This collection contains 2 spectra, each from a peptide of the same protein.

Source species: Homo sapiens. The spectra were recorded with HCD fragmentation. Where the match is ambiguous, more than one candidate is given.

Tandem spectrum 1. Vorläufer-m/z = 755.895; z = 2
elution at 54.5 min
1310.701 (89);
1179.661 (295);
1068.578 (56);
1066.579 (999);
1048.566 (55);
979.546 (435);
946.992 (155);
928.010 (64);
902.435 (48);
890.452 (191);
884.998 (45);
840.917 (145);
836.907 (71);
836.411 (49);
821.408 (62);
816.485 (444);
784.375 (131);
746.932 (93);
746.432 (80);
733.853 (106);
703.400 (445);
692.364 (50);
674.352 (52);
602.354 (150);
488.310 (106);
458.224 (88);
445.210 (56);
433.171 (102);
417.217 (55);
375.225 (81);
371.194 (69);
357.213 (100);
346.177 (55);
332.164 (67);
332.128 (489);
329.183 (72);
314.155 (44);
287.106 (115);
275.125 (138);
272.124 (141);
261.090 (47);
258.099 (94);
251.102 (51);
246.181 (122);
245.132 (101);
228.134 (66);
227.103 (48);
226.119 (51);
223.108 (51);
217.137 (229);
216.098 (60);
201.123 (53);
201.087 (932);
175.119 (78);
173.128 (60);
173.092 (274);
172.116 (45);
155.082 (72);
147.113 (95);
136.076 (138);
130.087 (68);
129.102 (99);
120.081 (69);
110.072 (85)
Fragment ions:
mz,ion
147.113,y1 +K
246.181,y2 +V
375.225,y3 +E
488.310,y4 +L
602.354,y5 +N
703.400,y6 +T
816.485,y7 +L
979.546,y8 +Y
1066.579,y9 +S
1179.661,y10 +L
1310.701,y11 +M
201.087,b2 +AE
332.128,b3 +M
445.210,b4 +L
129.102,y1-H2O
130.087,y1-NH3
357.213,y3-H2O
1048.566,y9-H2O
173.092,a2
417.217,a4
173.128,internal LS-CO
201.123,internal LS
216.098,internal TN
217.137,internal ML-CO
223.108,internal SY-CO
228.134,internal NL
245.132,internal ML
251.102,internal SY
261.090,internal EM
314.155,internal MLS-H2O
329.183,internal LTN
332.164,internal MLS
458.224,internal TNLE
136.076,Y immonium
Proposed peptide: AEMLSYLTNLEVK (confident, 99%)

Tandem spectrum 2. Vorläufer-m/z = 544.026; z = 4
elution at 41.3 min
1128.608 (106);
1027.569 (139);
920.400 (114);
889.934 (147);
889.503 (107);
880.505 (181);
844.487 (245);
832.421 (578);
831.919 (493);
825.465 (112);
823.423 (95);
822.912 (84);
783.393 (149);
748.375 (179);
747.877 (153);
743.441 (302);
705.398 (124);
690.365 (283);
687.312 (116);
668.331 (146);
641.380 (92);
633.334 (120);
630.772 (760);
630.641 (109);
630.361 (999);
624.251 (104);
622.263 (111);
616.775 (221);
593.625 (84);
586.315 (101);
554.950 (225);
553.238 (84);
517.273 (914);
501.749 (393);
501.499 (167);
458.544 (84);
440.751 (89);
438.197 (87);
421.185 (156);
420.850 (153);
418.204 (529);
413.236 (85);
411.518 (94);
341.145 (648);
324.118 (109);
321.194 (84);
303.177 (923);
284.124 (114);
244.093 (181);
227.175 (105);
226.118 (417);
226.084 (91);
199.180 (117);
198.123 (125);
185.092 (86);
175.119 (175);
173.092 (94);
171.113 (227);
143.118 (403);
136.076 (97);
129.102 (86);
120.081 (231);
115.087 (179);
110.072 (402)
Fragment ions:
mz,ion
175.119,y1 +R
303.177,y3 +AG
418.204,y4 +D
517.273,y5 +V
630.361,y6 +L
743.441,y7 +I
880.505,y8 +H
440.751,y8 2+
1027.569,y9 +F
1128.608,y10 +T
633.334,y11 2+ +H
690.365,y13 2+ +GG
747.877,y14 2+ +D
783.393,y15 2+ +A
831.919,y16 2+ +P
554.950,y16 3+
668.331,y19 3+ +PQD
501.499,y19 4+
171.113,b2 +VA
822.912,y16-H2O 2+
143.118,a2
198.123,internal PQ-CO
199.180,internal IL-CO
226.118,internal PQ
227.175,internal IL
244.093,internal QD
284.124,internal DPA
341.145,internal PQD
438.197,internal PQDP
110.072,H immonium
120.081,F immonium
501.749,y19 4+ 13C
748.375,y14 2+ 13C
832.421,y16 2+ 13C
Proposed peptide: VAPQDPADGGHTFHILVDAGR (confident, 99%)

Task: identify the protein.
Testis-specific Y-encoded-like protein 6 (TSPYL6, Q8N831).

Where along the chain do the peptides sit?
VAPQDPADGGHTFHILVDAGR (59-79), AEMLSYLTNLEVK (271-283).

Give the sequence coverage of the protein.
34 of 410 residues covered (8%).